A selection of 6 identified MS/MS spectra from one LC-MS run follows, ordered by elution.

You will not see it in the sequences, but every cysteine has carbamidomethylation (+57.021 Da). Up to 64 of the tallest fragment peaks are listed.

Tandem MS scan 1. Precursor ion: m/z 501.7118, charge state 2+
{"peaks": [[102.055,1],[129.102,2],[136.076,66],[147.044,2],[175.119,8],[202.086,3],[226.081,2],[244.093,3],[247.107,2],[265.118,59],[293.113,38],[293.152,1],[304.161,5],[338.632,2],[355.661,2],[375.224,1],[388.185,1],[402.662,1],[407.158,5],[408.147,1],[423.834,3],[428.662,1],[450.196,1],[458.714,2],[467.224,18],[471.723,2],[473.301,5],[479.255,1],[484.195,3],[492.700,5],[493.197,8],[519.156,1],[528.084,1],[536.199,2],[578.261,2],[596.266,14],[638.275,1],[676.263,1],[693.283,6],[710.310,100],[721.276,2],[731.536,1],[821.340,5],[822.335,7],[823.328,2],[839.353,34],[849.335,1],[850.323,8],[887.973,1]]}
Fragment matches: y1 at 175.119, y2 at 304.161, y3 at 467.224, y4 at 596.266, y5 at 710.310, y5^2 at 355.661, y6 at 839.353, b2 at 293.113, b3 at 407.158, b4 at 536.199, y3-NH3 at 450.196, y4-H2O at 578.261, y5-NH3 at 693.283, y6-H2O at 821.340, a2 at 265.118, precursor-NH3^2 at 493.197, int EN-H2O at 226.081, int EN at 244.093, Imm-E at 102.055, Imm-Y at 136.076
Putative peptide: YENEYER [0.99]
Molecular formula: C43H59N11O17
Mass error: +0.0 ppm
Stretches of unproven order: none

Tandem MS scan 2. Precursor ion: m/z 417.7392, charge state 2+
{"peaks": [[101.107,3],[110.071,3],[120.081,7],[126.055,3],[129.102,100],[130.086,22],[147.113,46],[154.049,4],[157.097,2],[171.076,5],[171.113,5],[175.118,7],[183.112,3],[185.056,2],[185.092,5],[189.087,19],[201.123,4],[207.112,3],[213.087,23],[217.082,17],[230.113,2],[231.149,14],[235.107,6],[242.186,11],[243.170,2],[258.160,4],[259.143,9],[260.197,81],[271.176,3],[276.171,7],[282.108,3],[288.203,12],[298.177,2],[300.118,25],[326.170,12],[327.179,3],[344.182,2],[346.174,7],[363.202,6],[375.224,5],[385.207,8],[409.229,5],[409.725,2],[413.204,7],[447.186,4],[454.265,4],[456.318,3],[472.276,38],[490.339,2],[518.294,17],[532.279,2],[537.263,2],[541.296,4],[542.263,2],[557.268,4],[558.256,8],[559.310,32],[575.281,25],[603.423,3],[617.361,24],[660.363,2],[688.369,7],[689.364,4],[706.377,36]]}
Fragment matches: y1 at 147.113, y2 at 260.197, y3 at 375.224, y4 at 472.276, y5 at 559.310, y6 at 706.377, b2 at 276.171, b3 at 363.202, b5 at 575.281, b6 at 688.369, y1-H2O at 129.102, y1-NH3 at 130.086, y2-H2O at 242.186, y2-NH3 at 243.170, y4-H2O at 454.265, y5-H2O at 541.296, b2-H2O at 258.160, b2-NH3 at 259.143, b3-NH3 at 346.174, b5-H2O at 557.268, b5-NH3 at 558.256, a1 at 101.107, precursor-NH3^2 at 409.229, int SP-CO at 157.097, int SP at 185.092, int FS-CO at 207.112, int PD at 213.087, int FS at 235.107, int SPD-H2O at 282.108, int SPD at 300.118, int PDL at 326.170, int SPDL at 413.204, int FSPD at 447.186, Imm-F at 120.081
Putative peptide: KFSPDLK [0.99]
Molecular formula: C39H63N9O11
Mass error: -1.0 ppm
Stretches of unproven order: none

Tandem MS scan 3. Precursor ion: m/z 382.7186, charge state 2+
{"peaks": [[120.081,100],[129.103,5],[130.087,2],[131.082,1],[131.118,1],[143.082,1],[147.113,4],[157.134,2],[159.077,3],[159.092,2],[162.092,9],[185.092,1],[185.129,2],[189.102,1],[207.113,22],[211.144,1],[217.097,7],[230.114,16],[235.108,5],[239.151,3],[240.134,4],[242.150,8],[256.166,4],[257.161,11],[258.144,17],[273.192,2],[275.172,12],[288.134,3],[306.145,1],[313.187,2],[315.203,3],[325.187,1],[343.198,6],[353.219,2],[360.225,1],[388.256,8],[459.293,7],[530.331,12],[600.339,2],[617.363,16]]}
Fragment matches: y1 at 147.113, y2 at 275.172, y3 at 388.256, y4 at 459.293, y5 at 530.331, y6 at 617.363, b2 at 235.108, b3 at 306.145, y1-H2O at 129.103, y1-NH3 at 130.087, y2-H2O at 257.161, y2-NH3 at 258.144, y6-NH3 at 600.339, b2-H2O at 217.097, b3-H2O at 288.134, a2 at 207.113, int SA-CO at 131.082, int AA at 143.082, int AL-CO at 157.134, int SA at 159.077, int AL at 185.129, int SAA at 230.114, int LQ at 242.150, int AAL at 256.166, int ALQ at 313.187, int SAAL at 343.198, Imm-F at 120.081
Putative peptide: FSAALQK [0.99]
Molecular formula: C35H57N9O10
Mass error: -0.3 ppm
Stretches of unproven order: none

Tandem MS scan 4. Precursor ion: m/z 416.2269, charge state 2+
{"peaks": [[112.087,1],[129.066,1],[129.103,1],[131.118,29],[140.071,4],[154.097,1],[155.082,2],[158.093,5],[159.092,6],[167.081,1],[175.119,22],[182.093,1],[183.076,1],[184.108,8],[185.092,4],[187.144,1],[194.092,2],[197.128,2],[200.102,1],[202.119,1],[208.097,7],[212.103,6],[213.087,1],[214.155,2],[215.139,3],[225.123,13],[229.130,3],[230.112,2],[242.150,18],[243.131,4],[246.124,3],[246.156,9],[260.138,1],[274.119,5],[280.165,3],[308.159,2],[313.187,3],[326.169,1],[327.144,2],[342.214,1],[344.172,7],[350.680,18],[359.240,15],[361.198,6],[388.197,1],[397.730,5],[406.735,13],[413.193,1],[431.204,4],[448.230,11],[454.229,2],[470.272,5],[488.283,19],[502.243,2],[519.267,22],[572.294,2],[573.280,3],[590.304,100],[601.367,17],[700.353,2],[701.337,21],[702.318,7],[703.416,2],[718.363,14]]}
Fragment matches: y1 at 175.119, y2 at 361.198, y3 at 448.230, y4 at 519.267, y4^2 at 260.138, y5 at 590.304, y6 at 718.363, b2 at 242.150, b3 at 313.187, y1-NH3 at 158.093, y2-NH3 at 344.172, y3-NH3 at 431.204, y4-NH3 at 502.243, y5-H2O at 572.294, y5-NH3 at 573.280, y6-H2O at 700.353, y6-NH3 at 701.337, y6-H2O^2 at 350.680, b2-NH3 at 225.123, b5-NH3 at 454.229, a2 at 214.155, int QA at 200.102, int AAS-H2O at 212.103, int AAS at 230.112, int SW-CO at 246.124, int SW at 274.119, Imm-R-NH3 at 112.087, Imm-W at 159.092
Putative peptide: LQAASWR [0.99]
Molecular formula: C37H58N12O10
Mass error: -0.8 ppm
Stretches of unproven order: none

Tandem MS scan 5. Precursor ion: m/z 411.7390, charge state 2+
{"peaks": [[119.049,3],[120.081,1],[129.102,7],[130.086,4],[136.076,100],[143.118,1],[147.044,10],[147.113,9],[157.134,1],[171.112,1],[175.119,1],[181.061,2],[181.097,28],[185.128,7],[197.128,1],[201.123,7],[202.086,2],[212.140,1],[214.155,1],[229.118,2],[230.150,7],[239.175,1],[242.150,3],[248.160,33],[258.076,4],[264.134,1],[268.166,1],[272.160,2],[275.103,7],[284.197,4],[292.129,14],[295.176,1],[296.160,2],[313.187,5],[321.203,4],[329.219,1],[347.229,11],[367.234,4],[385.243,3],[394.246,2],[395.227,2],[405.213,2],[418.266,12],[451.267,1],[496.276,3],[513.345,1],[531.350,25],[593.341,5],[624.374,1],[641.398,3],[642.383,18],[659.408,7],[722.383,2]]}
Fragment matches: y1 at 147.113, y2 at 248.160, y3 at 347.229, y4 at 418.266, y5 at 531.350, y6 at 659.408, b2 at 292.129, b3 at 405.213, y1-H2O at 129.102, y1-NH3 at 130.086, y2-H2O at 230.150, y3-H2O at 329.219, y4-NH3^2 at 201.123, y5-H2O at 513.345, y6-H2O at 641.398, y6-NH3 at 642.383, y6-H2O^2 at 321.203, b2-NH3 at 275.103, a2 at 264.134, int AV-CO at 143.118, int LA-CO at 157.134, int AV at 171.112, int LA at 185.128, int QL-CO at 214.155, int QL at 242.150, int AVT at 272.160, int LAV at 284.197, int QLA at 313.187, int LAVT at 385.243, Imm-Y at 136.076
Putative peptide: YQLAVTK [0.99]
Molecular formula: C38H63N9O11
Mass error: -1.5 ppm
Stretches of unproven order: none

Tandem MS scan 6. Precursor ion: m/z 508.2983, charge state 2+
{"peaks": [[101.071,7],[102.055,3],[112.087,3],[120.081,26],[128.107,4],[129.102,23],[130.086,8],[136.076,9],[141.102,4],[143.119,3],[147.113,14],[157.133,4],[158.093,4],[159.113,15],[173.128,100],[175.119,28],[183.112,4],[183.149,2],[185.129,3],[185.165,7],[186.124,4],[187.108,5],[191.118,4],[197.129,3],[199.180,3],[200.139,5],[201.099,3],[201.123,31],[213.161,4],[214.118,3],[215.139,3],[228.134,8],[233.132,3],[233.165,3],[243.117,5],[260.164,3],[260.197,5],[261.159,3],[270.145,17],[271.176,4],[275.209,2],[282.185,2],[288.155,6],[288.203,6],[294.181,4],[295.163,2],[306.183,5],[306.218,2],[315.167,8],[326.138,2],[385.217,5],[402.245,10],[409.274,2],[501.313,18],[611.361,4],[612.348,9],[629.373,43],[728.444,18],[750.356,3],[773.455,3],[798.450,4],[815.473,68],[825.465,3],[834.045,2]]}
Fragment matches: y1 at 175.119, y2 at 288.203, y3 at 402.245, y4 at 501.313, y5 at 629.373, y6 at 728.444, y7 at 815.473, b2 at 201.123, b3 at 288.155, y1-NH3 at 158.093, y2-NH3 at 271.176, y3-NH3 at 385.217, y5-NH3 at 612.348, y7-NH3 at 798.450, b2-H2O at 183.112, b3-H2O at 270.145, a2 at 173.128, a3 at 260.164, int SV-CO at 159.113, int VN-CO at 186.124, int SV at 187.108, int VQ-CO at 200.139, int VN at 214.118, int VQ at 228.134, int SVQ at 315.167, Imm-Q at 101.071, Imm-R-NH3 at 112.087
Putative peptide: SLSVQVNLR [0.99]
Molecular formula: C43H78N14O14
Mass error: -0.1 ppm
Stretches of unproven order: S1-L2

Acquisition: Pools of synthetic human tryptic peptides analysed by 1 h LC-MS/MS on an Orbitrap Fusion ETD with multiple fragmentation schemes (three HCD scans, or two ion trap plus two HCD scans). Recorded for this sample: run type: standard. How were the ions fragmented? By HCD. Sample: chemically synthesised peptides.